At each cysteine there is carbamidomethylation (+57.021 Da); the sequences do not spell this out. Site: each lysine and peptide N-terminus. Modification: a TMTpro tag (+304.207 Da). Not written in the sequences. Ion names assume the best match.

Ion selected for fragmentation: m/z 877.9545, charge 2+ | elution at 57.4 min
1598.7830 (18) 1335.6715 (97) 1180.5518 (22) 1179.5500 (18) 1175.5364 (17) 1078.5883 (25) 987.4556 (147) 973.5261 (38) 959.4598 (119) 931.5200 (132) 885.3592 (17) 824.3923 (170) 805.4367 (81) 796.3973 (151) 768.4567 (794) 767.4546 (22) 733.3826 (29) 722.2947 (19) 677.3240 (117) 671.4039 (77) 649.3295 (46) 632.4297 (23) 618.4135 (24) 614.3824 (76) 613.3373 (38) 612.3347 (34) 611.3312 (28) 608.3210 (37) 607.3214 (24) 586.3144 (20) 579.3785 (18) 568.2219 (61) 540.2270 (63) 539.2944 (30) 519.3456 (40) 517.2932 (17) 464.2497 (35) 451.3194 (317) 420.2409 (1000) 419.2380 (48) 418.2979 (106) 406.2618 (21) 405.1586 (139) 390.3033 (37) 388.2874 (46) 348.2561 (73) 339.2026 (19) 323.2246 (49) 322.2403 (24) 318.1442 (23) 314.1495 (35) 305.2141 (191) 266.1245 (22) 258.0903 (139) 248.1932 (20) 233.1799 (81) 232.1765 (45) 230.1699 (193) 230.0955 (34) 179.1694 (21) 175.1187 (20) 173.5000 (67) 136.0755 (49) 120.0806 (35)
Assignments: 120.0806 (imm F) | 136.0755 (imm Y) | 230.0955 (internal PC-28) | 258.0903 (internal PC) | 305.2141 (intact tag) | 318.1442 (internal YPG) | 405.1586 (internal PCF) | 420.2409 (b1) | 451.3194 (y1) | 517.2932 (b2) | 568.2219 (internal PCFY) | 614.3824 (y2) | 649.3295 (a3) | 671.4039 (y3) | 677.3240 (b3) | 722.2947 (internal PCFYPG) | 768.4567 (y4) | 796.3973 (a4) | 824.3923 (b4) | 931.5200 (y5) | 959.4598 (a5) | 987.4556 (b5) | 1078.5883 (y6) | 1335.6715 (y8)
What it could be:
* DPCFYPGYK, 0.99
PTMs: only the fixed ones
Elemental formula: C70[13C]14H121N13[15N]4O21S
Theoretical neutral mass: 1753.8995 Da
Precursor mass error: -2.9 ppm
Share of listed intensity explained: 71%
Cleavages seen: 8 of 8
Protein: Ectonucleoside triphosphate diphosphohydrolase 1 (Entpd1, P97687)
Measured neutral mass: 1753.894 Da
Residues whose order the peaks leave open: none

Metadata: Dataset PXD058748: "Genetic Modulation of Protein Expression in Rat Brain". The sample was prepared from Rattus norvegicus. Conditions of this sample: material: whole brain. Proteins were digested with trypsin. These are HCD spectra acquired on Orbitrap Fusion.